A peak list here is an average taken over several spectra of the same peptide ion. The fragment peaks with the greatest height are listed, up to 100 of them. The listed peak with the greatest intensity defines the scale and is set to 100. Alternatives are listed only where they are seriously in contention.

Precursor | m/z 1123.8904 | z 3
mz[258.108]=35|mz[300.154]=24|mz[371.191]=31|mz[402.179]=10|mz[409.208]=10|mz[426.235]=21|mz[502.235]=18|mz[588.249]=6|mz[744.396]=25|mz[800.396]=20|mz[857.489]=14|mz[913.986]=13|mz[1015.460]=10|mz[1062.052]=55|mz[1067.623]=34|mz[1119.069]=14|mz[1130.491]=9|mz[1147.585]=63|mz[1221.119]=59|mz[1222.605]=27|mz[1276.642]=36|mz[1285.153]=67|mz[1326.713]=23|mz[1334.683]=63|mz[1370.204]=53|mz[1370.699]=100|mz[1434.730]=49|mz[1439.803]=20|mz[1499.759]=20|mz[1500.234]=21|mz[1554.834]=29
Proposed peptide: LGEAMQ[Deamidated]AVQFGNPAERN[Deamidated]DIAMGPLINAAALER [high] / LGEAMQAVQ[Deamidated]FGNPAERN[Deamidated]DIAMGPLINAAALER [very low]
Localization is not certain.
Modified residues: deamidation on Q6 and deamidation on N17
Elemental formula: C144H233N41O48S2
Order not fixed by the main ion series: L1-E3, P13-N17, A20-G22, P23-L24, N26-R32
Peaks accounted for for the first candidate: y7 (744.396); y8 (857.489); y10 (1067.623); y13 (1326.713); y14 (1439.803); y15 (1554.834); y20^2+ (1062.052); y21^2+ (1119.069); y22^2+ (1147.585); y23^2+ (1221.119); y24^2+ (1285.153); y25^2+ (1334.683); y26^2+ (1370.204); y27^2+ (1434.730); y28^2+ (1500.234); b3 (300.154); b4 (371.191); b5 (502.235); y24-NH3^2+ (1276.642); internal GEA (258.108); y26^2+ M+1 (1370.699)

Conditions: The sample analysed here came from Escherichia coli. Fragmentation method: HCD.